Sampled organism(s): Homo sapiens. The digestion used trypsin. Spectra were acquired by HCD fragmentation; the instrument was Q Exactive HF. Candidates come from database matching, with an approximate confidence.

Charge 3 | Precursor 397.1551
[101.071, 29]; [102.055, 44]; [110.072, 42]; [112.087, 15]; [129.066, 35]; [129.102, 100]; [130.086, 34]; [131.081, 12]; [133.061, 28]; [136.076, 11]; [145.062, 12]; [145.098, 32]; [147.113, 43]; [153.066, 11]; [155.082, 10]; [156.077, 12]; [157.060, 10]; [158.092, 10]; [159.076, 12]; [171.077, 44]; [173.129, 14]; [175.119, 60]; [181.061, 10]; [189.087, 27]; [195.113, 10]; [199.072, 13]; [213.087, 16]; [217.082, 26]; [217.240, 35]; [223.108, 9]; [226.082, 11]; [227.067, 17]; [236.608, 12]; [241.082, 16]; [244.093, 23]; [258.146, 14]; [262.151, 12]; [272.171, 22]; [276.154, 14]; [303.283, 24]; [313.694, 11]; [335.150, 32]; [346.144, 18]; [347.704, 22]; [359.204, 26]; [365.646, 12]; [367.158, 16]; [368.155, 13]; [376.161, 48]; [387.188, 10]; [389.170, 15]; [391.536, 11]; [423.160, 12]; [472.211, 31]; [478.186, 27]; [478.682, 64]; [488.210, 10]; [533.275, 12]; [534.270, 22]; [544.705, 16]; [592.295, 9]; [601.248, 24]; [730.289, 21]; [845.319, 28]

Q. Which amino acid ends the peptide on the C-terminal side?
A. R, arginine.

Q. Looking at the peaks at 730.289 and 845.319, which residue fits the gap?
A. Observed 115.030, residue mass 115.027, matched to aspartate (D).

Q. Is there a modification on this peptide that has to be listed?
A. Yes: carbamidomethylation on C8.

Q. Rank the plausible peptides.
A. TDQDEEHC(cam)R
Certainty: almost certain

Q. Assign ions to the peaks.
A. Q immonium (101.071); E immonium (102.055); H immonium (110.072); R-NH3 immonium (112.087); y1-NH3 (158.092); y1 (175.119); a2 (189.087); b2-H2O (199.072); b2 (217.082); y3(2+) (236.608); y2 (335.150); y5(2+) (365.646); y6(2+) (423.160); y3 (472.211); y7-H2O(2+) (478.186); y7-NH3(2+) (478.682); y8(2+) (544.705); y4 (601.248); y5 (730.289); y6 (845.319)